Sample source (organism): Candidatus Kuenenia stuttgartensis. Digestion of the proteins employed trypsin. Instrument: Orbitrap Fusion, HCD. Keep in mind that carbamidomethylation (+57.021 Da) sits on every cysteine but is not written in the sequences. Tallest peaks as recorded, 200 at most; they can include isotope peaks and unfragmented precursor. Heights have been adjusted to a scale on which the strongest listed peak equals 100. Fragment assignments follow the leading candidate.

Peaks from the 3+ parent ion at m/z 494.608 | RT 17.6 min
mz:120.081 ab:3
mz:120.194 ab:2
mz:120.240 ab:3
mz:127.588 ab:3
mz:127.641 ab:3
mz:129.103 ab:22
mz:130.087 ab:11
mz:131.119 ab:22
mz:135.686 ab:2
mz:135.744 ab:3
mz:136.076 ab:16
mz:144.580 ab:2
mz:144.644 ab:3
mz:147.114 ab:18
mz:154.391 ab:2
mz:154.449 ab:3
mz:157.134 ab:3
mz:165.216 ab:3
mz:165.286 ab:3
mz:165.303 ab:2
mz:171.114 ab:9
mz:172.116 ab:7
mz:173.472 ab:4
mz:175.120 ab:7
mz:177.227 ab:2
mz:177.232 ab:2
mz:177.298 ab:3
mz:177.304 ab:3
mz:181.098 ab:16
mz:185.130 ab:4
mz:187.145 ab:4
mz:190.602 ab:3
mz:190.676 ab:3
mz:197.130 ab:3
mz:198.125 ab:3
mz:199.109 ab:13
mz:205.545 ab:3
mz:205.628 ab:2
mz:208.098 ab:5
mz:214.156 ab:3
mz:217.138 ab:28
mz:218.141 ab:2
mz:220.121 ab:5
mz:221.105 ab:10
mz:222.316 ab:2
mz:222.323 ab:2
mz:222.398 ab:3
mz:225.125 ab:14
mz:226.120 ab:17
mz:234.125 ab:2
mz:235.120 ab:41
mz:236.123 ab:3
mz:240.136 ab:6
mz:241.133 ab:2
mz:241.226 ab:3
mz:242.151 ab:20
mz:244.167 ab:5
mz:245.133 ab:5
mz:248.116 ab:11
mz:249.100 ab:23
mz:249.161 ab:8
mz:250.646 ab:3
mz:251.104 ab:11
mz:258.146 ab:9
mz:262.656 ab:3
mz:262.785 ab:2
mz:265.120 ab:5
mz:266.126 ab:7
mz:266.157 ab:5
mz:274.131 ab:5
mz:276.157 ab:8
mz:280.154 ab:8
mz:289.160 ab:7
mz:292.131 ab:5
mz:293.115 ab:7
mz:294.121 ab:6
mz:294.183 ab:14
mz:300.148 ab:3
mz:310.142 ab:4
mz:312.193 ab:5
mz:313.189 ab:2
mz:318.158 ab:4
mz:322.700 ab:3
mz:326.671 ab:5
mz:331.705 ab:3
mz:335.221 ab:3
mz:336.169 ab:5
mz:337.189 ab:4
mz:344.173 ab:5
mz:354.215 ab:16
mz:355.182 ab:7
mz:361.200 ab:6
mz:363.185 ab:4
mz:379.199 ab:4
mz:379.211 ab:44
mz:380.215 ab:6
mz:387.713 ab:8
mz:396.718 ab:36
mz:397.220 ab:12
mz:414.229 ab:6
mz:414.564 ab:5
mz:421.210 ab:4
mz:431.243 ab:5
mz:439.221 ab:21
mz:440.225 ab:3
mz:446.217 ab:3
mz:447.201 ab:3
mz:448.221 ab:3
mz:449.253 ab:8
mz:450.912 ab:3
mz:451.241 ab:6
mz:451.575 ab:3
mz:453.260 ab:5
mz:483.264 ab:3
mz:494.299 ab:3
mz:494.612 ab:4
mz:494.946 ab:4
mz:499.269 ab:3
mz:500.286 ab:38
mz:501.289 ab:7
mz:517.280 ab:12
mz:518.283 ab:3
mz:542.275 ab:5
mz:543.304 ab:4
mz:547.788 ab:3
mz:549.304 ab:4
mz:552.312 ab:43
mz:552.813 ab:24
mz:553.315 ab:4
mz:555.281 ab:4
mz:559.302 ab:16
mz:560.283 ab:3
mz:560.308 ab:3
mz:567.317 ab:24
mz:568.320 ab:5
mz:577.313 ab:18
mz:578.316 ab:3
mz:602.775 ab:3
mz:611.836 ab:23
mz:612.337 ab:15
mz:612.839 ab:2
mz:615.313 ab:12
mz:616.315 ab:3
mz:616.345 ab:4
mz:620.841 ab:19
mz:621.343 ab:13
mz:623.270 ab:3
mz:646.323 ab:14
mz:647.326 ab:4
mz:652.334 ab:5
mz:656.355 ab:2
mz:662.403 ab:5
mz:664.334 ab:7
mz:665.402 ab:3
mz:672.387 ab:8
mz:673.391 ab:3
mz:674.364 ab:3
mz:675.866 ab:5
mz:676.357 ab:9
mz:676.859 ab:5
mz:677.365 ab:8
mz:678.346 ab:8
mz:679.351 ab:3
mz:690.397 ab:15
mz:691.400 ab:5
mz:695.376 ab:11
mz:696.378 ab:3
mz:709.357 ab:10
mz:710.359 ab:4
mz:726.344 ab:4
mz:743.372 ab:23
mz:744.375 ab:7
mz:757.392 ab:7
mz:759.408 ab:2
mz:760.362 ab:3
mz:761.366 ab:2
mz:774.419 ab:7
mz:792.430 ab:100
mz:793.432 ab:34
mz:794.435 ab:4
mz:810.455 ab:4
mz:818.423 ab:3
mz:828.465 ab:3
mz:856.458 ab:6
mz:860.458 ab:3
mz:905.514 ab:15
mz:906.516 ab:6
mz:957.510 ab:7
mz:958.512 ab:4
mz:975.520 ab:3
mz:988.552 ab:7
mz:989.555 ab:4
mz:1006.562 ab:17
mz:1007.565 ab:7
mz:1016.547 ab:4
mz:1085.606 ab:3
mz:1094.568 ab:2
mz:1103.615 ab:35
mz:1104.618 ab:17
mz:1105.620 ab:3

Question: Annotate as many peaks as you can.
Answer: y(1)-H2O 129.103, y(1)-NH3 130.087, immonium Y 136.076, y(1) 147.114, internal PT-CO 171.114, internal PT-H2O 181.098, internal PQ-CO 198.125, internal PT 199.109, a(2) 214.156, b(2)-NH3 225.125, internal PQ 226.120, internal HP 235.120, internal HP isotope 236.123, b(2) 242.151, y(2)-H2O 258.146, internal YE-CO 265.120, internal QH 266.126, y(2) 276.157, b(5)-H2O 2+ 280.154, b(5) 2+ 289.160, internal YE 293.115, internal PTL-H2O 294.183, internal PTL 312.193, internal HPT-H2O 318.158, internal HPT 336.169, b(6)-NH3 2+ 337.189, internal PQK 354.215, b(3)-H2O 361.200, b(3) 379.211, b(3) isotope 380.215, y(6)-H2O 2+ 387.713, y(6) 2+ 396.718, y(6) 2+ isotope 397.220, y(10) 3+ 414.229, y(10) 3+ isotope 414.564, y(3)-H2O 421.210, y(3) 439.221, y(3) isotope 440.225, b(8)-H2O 2+ 449.253, y(7) 2+ 453.260, parent 3+ 494.612, parent 3+ isotope 494.946, internal PQKY 517.280, internal PQKY isotope 518.283, y(9)-H2O 2+ 543.304, y(4)-H2O 549.304, y(9) 2+ 552.312, y(9) 2+ isotope 552.813, y(9) 2+ 2nd isotope 553.315, b(5)-H2O 559.302, b(5)-NH3 560.283, b(5)-H2O isotope 560.308, y(4) 567.317, y(4) isotope 568.320, b(5) 577.313, b(5) isotope 578.316, y(10)-H2O 2+ 611.836, y(10)-H2O 2+ isotope 612.337, y(10)-H2O 2+ 2nd isotope 612.839, y(10) 2+ 620.841, y(10) 2+ isotope 621.343, internal PQKYE 646.323, internal PQKYE isotope 647.326, a(6) 662.403, internal PTLPQK 665.402, b(6)-H2O 672.387, b(6)-H2O isotope 673.391, y(11)-H2O 2+ 675.866, y(11)-NH3 2+ 676.357, y(11)-NH3 2+ isotope 676.859, y(11)-NH3 2+ 2nd isotope 677.365, y(5)-NH3 678.346, y(5)-NH3 isotope 679.351, b(6) 690.397, b(6) isotope 691.400, y(5) 695.376, y(5) isotope 696.378, y(6)-H2O 774.419, y(6) 792.430, y(6) isotope 793.432, y(6) 2nd isotope 794.435, y(7) 905.514, y(7) isotope 906.516, y(8)-H2O 988.552, y(8)-H2O isotope 989.555, y(8) 1006.562, y(8) isotope 1007.565, y(9)-H2O 1085.606, y(9) 1103.615, y(9) isotope 1104.618, y(9) 2nd isotope 1105.620

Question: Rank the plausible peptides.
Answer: IQHPTLPQKYEK
Probability: 99%
Competing matches: none